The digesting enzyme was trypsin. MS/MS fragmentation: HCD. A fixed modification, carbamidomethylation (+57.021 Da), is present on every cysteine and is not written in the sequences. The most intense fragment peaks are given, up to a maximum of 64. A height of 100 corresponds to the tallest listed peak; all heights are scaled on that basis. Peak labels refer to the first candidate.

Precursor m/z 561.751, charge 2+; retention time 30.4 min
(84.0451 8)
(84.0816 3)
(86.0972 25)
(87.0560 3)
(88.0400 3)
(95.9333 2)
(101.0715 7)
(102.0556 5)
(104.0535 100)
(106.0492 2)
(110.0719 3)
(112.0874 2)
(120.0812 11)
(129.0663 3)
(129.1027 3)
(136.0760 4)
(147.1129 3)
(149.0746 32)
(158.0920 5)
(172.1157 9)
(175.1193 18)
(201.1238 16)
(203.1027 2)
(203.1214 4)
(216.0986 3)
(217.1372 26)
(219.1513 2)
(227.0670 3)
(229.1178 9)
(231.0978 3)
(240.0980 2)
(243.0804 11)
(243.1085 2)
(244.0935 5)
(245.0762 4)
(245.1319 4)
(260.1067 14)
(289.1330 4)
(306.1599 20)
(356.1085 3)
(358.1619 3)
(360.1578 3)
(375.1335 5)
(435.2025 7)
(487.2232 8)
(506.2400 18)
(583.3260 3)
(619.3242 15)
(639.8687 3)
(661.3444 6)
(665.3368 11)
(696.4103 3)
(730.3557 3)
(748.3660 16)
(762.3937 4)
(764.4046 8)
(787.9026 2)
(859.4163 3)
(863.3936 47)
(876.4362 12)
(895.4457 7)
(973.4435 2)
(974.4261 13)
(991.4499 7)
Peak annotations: {"175.12": "y_1 +R", "306.16": "y_2 +M", "435.20": "y_3 +E", "506.24": "y_4 +A", "619.32": "y_5 +L", "748.37": "y_6 +E", "863.39": "y_7 +D", "991.45": "y_8 +Q", "260.11": "b_2 +MQ", "375.13": "b_3 +D", "158.09": "y_1-NH3", "289.13": "y_2-NH3", "730.36": "y_6-H2O", "973.44": "y_8-H2O", "974.43": "y_8-NH3", "487.22": "y_8-H2O^2+", "243.08": "b_2-NH3", "216.10": "internal QD-CO", "227.07": "internal DE-H2O", "244.09": "internal QD", "245.08": "internal DE", "358.16": "internal DEL", "84.05": "imm(E-H2O)", "86.10": "imm(L/I)", "88.04": "imm(D)", "101.07": "imm(Q)", "102.06": "imm(E)", "104.05": "imm(M)", "112.09": "imm(R-NH3)"}
Candidate peptides:
- MQDELAEMR (prob. 99%)
Chemical formula: C44H75N13O17S2
Calculated monoisotopic mass: 1121.4845 Da
Order taken from the database: none